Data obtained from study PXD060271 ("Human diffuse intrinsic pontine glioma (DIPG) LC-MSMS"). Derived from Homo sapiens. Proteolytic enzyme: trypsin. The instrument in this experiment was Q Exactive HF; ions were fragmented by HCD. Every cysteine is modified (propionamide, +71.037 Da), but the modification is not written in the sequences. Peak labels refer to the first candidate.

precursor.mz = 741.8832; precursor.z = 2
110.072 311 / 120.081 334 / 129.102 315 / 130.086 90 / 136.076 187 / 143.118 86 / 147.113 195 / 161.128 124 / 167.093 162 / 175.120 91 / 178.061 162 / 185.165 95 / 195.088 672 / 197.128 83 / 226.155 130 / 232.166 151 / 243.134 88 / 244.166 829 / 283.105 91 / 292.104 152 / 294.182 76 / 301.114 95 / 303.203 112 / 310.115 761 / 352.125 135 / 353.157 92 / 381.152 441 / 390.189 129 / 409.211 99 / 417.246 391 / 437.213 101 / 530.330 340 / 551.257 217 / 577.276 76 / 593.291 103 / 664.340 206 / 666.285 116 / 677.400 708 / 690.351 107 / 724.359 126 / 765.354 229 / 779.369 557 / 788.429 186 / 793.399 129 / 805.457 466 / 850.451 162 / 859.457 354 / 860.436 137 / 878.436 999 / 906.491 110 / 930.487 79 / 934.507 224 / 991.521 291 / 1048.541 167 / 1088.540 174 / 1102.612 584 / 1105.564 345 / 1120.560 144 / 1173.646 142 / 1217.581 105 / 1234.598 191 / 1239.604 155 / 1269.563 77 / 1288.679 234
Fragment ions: y1 +K (147.113), y2 +P (244.166), y5 +SFD (593.291), y7 +SL (793.399), y8 +L (906.491), y10 +PV (1102.612), y11 +A (1173.646), y12 +D (1288.679), b2 +GH (195.088), b3 +D (310.115), b4 +A (381.152), b6 +PV (577.276), b7 +L (690.351), b12 (1239.604), y1-18 (129.102), y1-17 (130.086), y2-18 (226.155), b3-18 (292.104), a2 (167.093), a4 (353.157), immonium H (110.072), immonium F (120.081)
Assignment: GHDAPVLSLSFDPK, 0.99
Modifications: none
Calculated mass: 1481.7514 Da
Mass error: +0.3 ppm
Intensity explained: 41%
Backbone bonds with an ion: 8 of 13
Species: Homo sapiens
Observed mass: 1481.752 Da
Order not fixed by the main ion series: G1-H2, P5-V6, S8-L9, S10-D12